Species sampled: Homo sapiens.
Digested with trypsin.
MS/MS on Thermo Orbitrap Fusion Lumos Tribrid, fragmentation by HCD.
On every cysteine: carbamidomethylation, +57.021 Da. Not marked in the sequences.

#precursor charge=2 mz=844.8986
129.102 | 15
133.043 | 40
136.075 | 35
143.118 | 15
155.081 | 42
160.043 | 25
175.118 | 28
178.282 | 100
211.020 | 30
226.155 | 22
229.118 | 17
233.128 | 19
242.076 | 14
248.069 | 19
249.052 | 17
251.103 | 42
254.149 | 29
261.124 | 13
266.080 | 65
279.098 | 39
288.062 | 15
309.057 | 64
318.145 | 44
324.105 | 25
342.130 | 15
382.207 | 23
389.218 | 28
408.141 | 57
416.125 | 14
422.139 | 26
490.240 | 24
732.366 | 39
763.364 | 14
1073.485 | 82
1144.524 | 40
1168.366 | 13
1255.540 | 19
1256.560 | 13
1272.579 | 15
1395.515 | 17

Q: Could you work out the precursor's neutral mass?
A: Evaluating 2 × (m/z − 1.00728) gives 1687.783 Da.

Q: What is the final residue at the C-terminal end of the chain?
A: R, arginine.

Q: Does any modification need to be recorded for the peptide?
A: No, nothing to report.

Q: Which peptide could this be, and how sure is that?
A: YPGVQAPEDLEWER
Probability correct: 99%
Runners-up: n/a

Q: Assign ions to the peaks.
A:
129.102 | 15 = ?
133.043 | 40 = ?
136.075 | 35 = imm. Y
143.118 | 15 = ?
155.081 | 42 = ?
160.043 | 25 = ?
175.118 | 28 = y1
178.282 | 100 = ?
211.020 | 30 = ?
226.155 | 22 = ?
229.118 | 17 = ?
233.128 | 19 = a2
242.076 | 14 = ?
248.069 | 19 = ?
249.052 | 17 = ?
251.103 | 42 = ?
254.149 | 29 = internal-PGV
261.124 | 13 = b2
266.080 | 65 = ?
279.098 | 39 = ?
288.062 | 15 = ?
309.057 | 64 = ?
318.145 | 44 = b3
324.105 | 25 = ?
342.130 | 15 = internal-PED
382.207 | 23 = internal-PGVQ
389.218 | 28 = ?
408.141 | 57 = ?
416.125 | 14 = ?
422.139 | 26 = ?
490.240 | 24 = y3
732.366 | 39 = y5
763.364 | 14 = y13²⁺
1073.485 | 82 = y8
1144.524 | 40 = y9
1168.366 | 13 = ?
1255.540 | 19 = ?
1256.560 | 13 = ?
1272.579 | 15 = y10
1395.515 | 17 = ?

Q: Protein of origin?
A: Secretogranin-1 (CHGB, P05060), residues 348 to 361.

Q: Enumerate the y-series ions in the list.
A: y1, y3, y5, y8, y9, y10 and y13.

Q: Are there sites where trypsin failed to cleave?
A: Zero missed sites.

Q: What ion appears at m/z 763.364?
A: For m/z 763.364, the assignment is y13²⁺: the last 13 residues (PGVQAPEDLEWER), charge 2+.